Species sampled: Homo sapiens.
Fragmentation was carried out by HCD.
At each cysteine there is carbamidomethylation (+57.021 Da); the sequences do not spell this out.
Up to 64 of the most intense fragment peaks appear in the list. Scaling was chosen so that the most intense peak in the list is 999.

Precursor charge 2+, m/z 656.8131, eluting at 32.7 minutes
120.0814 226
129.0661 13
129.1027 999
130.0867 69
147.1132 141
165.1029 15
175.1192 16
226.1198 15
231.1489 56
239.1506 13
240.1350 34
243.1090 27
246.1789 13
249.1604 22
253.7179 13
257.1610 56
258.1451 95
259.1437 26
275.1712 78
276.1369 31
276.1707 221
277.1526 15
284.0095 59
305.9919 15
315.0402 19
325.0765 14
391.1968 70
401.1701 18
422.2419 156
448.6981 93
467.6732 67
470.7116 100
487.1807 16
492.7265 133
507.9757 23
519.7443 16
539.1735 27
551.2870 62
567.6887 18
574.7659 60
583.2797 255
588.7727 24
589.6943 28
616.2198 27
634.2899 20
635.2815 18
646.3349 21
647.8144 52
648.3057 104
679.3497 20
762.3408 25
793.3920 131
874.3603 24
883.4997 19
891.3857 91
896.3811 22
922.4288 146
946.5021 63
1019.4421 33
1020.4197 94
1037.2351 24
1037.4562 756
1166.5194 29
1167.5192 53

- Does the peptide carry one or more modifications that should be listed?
  Negative.

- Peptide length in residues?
  It has 10 residues.

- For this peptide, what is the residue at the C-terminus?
  Lysine, written K.

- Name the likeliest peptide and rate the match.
    FKDENQEFQK [confident, 99%]

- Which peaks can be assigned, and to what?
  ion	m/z
F immonium	120.08
y1-H2O	129.10
y1-NH3	130.09
y1	147.11
internal NQ	243.11
y2-H2O	257.16
y2-NH3	258.15
b2-NH3	259.14
y2	275.17
internal FQ	276.14
b2	276.17
b3	391.20
y3	422.24
internal DENQ	487.18
y4	551.29
y9-NH3²⁺	574.77
y9²⁺	583.28
b5	634.29
prec-H2O²⁺	647.81
prec-NH3²⁺	648.31
y5	679.35
b6	762.34
y6	793.39
b7-NH3	874.36
b7	891.39
y7	922.43
y8-H2O	1019.44
y8-NH3	1020.42
y8	1037.46
b9	1166.52